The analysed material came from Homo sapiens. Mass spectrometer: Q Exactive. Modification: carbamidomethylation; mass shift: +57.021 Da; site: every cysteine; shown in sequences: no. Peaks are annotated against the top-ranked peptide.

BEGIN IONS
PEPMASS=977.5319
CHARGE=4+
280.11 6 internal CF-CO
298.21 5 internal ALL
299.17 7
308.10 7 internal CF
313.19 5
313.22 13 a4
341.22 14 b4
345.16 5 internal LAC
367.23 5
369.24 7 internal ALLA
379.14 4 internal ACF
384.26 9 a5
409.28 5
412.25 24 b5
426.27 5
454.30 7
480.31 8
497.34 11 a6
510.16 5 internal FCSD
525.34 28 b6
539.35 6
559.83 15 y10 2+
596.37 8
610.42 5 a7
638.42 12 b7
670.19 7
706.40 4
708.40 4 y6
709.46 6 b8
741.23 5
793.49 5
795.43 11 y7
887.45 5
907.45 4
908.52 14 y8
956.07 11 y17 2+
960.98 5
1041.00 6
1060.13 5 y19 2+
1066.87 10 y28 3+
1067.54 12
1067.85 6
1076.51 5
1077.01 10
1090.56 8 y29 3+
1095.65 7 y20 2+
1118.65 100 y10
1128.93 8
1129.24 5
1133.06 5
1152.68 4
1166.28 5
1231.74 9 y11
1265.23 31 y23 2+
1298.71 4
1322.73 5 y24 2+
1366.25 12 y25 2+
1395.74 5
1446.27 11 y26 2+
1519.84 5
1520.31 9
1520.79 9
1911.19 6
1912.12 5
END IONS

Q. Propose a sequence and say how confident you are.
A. {"ALGVALLACFCSDPELAAHPQVLNKIPILSTFLTAR": "very strong"}